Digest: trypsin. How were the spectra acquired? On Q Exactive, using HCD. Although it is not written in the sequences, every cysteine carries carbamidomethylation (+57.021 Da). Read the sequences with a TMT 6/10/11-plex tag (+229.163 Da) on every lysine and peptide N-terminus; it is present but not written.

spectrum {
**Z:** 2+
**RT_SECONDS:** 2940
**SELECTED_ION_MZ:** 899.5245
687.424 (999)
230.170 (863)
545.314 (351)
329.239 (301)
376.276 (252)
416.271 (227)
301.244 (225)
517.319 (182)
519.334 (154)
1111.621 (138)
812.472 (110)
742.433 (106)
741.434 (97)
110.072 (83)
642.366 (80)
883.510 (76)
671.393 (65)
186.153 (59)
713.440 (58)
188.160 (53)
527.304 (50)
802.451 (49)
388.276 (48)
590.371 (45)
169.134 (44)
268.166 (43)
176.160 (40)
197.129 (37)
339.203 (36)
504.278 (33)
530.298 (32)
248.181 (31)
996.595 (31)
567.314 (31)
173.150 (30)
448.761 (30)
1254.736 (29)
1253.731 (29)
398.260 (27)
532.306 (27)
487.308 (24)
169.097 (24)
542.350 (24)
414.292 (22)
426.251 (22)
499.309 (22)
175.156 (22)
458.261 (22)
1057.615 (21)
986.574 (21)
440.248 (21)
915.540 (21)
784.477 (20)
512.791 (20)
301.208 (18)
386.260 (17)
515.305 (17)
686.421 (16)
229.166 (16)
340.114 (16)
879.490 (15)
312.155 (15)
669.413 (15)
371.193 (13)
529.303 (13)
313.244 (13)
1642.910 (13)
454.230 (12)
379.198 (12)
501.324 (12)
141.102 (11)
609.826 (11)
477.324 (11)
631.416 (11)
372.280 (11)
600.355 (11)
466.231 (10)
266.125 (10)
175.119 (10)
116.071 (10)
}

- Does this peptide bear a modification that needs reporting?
  Yes, the peptide bears methylation on E12.

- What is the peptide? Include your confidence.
  VSEPVAALDPAE[Methyl]K
Match probability: 90%

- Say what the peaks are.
  376.276 (y1 +K), 519.334 (y2 +E[Methyl]), 590.371 (y3 +A), 687.424 (y4 +P), 802.451 (y5 +D), 915.540 (y6 +L), 986.574 (y7 +A), 1057.615 (y8 +A), 1253.731 (y10 +PV), 329.239 (b1 +V), 416.271 (b2 +S), 545.314 (b3 +E), 642.366 (b4 +P), 741.434 (b5 +V), 812.472 (b6 +A), 883.510 (b7 +A), 996.595 (b8 +L), 1111.621 (b9 +D), 501.324 (y2-H2O), 669.413 (y4-H2O), 398.260 (b2-H2O), 527.304 (b3-H2O), 301.244 (a1), 388.276 (a2), 517.319 (a3), 713.440 (a5), 784.477 (a6), 141.102 (internal-PA-CO), 169.097 (internal-PA), 169.134 (internal-PV-CO), 197.129 (internal-PV), 268.166 (internal-PVA), 312.155 (internal-PAE[Methyl]), 339.203 (internal-PVAA), 371.193 (internal-AALD), 567.314 (internal-PVAALD), 230.170 (cleaved tag), 1254.736 (y10+i)

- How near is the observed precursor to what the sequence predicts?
  Error in ppm: +3.0 (calculated m/z 899.5218).

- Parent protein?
  Myomesin-1 (Myom1, Q62234), residues 578 to 590.